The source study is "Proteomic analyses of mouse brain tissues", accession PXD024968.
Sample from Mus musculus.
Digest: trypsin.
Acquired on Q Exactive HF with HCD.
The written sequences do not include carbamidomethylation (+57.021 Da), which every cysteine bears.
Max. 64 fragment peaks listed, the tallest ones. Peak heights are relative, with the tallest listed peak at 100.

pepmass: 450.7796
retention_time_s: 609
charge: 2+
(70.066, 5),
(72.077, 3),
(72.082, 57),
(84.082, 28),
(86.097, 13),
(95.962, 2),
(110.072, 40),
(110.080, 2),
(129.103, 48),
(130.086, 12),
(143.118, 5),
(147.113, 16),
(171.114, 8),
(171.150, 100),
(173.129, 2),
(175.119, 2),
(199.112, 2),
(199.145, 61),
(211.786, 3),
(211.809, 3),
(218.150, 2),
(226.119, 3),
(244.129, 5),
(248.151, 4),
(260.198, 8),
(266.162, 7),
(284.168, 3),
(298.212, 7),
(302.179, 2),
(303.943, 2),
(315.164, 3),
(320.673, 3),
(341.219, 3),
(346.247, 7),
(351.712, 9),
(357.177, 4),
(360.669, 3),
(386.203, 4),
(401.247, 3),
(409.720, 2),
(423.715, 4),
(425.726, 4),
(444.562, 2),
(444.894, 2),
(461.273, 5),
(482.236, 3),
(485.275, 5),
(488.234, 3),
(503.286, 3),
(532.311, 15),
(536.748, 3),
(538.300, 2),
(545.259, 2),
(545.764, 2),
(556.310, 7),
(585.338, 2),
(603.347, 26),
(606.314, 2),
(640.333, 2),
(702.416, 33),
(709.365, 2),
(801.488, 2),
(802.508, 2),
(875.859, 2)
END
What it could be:
1) VVVAADKAK - 99%
PTMs: none
Theoretical neutral mass: 899.5440 Da
Error: +0.7 ppm
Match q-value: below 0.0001
Protein: Titin (Ttn, A2ASS6)
Protein positions: 478-486
Residues whose order the peaks leave open: none
Fragment matches: 147.113 = y1 | 218.150 = y2 | 346.247 = y3 | 461.273 = y4 | 532.311 = y5 | 603.347 = y6 | 302.179 = y6++ | 702.416 = y7 | 351.712 = y7++ | 801.488 = y8 | 401.247 = y8++ | 199.145 = b2 | 298.212 = b3 | 129.103 = y1-H2O | 130.086 = y1-NH3 | 585.338 = y6-H2O | 171.150 = a2 | 143.118 = internal-VA-CO | 171.114 = internal-VA | 244.129 = internal-DK | 341.219 = internal-VVAA | 357.177 = internal-VAAD | 386.203 = internal-AADK | 72.082 = Imm-V | 84.082 = Imm-K-NH3